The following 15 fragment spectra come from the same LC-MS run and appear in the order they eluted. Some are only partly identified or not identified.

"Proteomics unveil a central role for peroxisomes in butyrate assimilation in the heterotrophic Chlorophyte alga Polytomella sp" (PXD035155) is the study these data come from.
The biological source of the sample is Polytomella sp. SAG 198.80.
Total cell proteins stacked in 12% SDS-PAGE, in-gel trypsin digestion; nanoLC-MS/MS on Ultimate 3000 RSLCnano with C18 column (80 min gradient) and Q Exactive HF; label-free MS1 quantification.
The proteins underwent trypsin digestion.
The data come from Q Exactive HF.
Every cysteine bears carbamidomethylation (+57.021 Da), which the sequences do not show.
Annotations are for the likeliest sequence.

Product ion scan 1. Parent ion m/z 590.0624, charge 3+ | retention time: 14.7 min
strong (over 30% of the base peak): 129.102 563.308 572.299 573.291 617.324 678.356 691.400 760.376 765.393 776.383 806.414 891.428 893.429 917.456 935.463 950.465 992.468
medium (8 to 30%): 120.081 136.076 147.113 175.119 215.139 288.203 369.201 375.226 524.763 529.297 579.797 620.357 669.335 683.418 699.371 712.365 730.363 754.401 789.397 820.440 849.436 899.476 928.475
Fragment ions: no assignments
Peptide call: no peptide assigned

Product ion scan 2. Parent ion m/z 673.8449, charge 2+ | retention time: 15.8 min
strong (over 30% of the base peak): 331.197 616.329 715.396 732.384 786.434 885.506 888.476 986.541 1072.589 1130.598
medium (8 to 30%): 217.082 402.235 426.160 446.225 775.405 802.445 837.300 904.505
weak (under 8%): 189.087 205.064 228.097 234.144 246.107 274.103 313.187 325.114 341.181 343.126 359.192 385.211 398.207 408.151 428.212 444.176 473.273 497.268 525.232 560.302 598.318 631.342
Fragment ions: no assignments
Peptide call: no peptide assigned

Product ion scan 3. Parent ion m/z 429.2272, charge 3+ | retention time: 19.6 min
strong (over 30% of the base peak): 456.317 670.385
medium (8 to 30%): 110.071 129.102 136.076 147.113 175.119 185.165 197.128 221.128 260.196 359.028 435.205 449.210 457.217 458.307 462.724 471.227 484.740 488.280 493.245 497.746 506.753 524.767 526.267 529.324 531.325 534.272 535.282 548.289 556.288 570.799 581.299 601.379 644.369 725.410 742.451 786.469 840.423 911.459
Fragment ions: no assignments
Peptide call: none found

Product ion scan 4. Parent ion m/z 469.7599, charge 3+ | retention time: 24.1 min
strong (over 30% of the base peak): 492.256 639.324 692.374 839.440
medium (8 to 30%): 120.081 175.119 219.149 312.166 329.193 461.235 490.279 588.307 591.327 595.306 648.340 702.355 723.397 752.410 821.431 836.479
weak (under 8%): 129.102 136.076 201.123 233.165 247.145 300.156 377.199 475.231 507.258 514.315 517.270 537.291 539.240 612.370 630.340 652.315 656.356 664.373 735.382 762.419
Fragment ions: no assignments
Peptide call: not identified
Some peaks fit a peptide that may have been co-isolated: VFTTLAMR (2+), giving 175.12 y1+ | 247.15 b2+ | 377.20 y3+ | 490.28 y4+ | 591.33 y5+ | 692.37 y6+ | 839.44 y7+

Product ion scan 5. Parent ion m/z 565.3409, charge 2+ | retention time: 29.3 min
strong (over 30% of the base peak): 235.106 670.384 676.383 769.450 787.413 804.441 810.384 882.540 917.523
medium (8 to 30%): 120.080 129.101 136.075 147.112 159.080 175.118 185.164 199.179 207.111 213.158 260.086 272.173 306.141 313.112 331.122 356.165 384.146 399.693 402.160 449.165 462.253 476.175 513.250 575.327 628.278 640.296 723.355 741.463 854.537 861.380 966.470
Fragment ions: no assignments
Peptide call: not identified

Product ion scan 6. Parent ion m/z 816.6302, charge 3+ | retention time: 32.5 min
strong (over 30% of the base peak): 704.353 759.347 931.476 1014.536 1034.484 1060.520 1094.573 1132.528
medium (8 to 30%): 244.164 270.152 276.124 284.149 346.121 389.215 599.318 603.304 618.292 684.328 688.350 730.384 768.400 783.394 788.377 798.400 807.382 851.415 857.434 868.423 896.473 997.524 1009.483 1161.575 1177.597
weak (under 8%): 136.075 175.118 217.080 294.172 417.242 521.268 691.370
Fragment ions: no assignments
Peptide call: not identified

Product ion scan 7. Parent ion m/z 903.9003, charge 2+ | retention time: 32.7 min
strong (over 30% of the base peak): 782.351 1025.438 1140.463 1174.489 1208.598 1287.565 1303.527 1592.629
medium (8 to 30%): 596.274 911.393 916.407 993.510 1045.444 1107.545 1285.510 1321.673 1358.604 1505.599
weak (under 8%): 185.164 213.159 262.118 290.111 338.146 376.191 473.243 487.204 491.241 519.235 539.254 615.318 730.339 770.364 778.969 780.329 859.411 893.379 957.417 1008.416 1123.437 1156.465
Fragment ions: 473.24 y5+ | 615.32 y7+ | 730.34 y8+ | 916.41 y10+ | 1045.44 y11+ | 1174.49 y12+ | 1287.57 y13+ | 1358.60 y14+ | 262.12 b3+ | 519.24 b5+ | 1156.47 y12-H2O+
Peptide call: FGGWALEEGEDAAGSGPR isolated at M+1, probability 0.90

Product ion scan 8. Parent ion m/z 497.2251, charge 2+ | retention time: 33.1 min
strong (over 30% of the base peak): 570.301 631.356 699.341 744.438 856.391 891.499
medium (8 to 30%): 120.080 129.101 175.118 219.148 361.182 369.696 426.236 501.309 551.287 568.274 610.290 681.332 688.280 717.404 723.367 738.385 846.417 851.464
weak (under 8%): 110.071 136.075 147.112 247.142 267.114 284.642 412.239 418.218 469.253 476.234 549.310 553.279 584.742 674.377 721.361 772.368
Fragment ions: 175.12 y1+ | 469.25 y3+ | 570.30 y4+ | 699.34 y5+ | 846.42 y6+ | 553.28 y4-NH3+ | 681.33 y5-H2O+ | 267.11 a2+ | 120.08 Imm-F
Peptide call: M(ox)FETFFR, probability 0.95

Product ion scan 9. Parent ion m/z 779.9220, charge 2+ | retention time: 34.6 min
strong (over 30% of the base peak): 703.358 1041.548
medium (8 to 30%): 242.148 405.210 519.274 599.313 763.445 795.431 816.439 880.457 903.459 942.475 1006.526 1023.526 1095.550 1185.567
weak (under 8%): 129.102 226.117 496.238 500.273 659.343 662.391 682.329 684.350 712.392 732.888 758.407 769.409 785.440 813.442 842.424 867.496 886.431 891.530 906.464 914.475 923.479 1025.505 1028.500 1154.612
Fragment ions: 519.27 y5+ | 703.36 y7+ | 816.44 y8+ | 1041.55 y10+ | 242.15 b2+ | 405.21 b3+ | 129.10 y1-H2O+ | 226.12 internal PQ
Peptide call: LQYLPQLPSPTSSK, probability 0.90

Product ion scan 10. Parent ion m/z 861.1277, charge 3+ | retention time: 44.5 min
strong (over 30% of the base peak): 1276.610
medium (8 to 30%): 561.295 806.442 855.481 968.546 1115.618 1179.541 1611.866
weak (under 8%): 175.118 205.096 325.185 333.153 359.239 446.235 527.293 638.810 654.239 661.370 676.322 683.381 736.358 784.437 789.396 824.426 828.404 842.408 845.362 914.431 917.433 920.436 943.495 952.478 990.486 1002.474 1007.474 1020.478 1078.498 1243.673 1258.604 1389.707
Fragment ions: 527.29 y4+ | 784.44 y6+ | 855.48 y7+ | 968.55 y8+ | 1115.62 y9+ | 1243.67 y10+ | 1611.87 y14+ | 806.44 y14++ | 683.38 b7+ | 824.43 b9-NH3+ | 952.48 b10-H2O+
Peptide call: APVQSVTASEPTGLQFLATRPPWK, probability 0.90

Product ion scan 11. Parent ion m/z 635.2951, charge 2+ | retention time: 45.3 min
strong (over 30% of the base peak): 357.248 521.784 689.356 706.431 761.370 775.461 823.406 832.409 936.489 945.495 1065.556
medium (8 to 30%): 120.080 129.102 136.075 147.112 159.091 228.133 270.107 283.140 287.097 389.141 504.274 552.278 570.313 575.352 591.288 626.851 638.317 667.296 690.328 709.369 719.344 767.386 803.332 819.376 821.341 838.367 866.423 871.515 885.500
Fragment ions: no assignments
Peptide call: unknown

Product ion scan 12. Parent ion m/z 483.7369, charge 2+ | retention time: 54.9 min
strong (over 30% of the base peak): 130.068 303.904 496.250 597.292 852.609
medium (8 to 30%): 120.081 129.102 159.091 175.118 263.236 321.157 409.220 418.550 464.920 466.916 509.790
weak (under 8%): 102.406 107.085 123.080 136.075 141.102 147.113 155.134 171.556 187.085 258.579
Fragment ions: no assignments
Peptide call: none found

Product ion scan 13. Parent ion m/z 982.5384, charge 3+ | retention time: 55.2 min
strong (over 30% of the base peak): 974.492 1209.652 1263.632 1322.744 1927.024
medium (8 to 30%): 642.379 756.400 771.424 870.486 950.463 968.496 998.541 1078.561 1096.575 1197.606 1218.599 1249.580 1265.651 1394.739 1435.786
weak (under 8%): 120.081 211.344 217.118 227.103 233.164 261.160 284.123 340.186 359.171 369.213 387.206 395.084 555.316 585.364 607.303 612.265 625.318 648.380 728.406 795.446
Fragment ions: no assignments
Peptide call: unidentified

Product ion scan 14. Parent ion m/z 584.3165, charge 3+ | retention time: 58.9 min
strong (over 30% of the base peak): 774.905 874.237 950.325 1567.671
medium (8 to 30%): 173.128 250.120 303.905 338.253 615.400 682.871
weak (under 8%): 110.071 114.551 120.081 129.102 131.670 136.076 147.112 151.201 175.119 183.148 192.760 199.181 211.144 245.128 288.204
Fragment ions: no assignments
Peptide call: unidentified

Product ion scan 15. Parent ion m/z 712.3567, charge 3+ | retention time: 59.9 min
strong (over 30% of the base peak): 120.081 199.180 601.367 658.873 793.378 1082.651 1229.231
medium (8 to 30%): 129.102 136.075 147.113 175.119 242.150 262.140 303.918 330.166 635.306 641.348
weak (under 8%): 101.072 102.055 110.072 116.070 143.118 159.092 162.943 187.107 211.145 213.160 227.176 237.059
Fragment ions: no assignments
Peptide call: unknown